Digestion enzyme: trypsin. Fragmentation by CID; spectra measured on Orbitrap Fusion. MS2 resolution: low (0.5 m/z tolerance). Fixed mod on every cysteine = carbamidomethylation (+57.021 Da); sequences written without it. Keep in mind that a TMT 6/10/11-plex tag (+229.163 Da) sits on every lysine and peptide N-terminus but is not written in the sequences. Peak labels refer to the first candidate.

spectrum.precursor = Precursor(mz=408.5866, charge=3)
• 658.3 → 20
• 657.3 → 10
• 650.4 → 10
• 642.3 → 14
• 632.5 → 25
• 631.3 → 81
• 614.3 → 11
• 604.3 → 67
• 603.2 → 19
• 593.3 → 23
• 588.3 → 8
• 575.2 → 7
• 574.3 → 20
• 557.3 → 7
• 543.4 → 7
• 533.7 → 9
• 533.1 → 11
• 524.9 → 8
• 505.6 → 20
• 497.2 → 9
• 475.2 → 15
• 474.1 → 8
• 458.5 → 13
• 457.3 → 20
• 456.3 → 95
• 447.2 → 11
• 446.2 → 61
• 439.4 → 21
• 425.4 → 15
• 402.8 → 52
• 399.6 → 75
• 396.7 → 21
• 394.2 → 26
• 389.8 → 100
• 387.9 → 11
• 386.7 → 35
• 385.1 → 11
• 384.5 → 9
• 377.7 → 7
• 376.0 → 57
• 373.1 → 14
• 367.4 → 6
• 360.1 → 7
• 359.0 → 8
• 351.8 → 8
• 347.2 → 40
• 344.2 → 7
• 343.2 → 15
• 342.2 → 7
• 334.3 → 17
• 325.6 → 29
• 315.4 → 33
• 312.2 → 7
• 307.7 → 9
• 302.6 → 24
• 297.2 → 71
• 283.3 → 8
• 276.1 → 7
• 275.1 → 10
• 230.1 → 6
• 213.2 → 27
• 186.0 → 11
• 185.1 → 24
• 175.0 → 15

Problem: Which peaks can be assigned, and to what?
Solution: 175.0 y1, 347.2 y3, 446.2 y4, 574.3 y5, 631.3 y6, 385.1 y7++, 343.2 b1, 456.3 b2, 593.3 b3, 297.2 b3++, 650.4 b4, 325.6 b4++, 389.8 b5++, 439.4 b6++, 402.8 prec-H2O+++, 447.2 y4 iso1, 457.3 b2 iso1, 575.2 y5 iso1, 632.5 y6 iso1

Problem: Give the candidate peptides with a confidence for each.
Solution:
* LIHGQVATR (0.99)

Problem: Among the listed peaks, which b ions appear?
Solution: b1, b2, b3, b4, b5 and b6.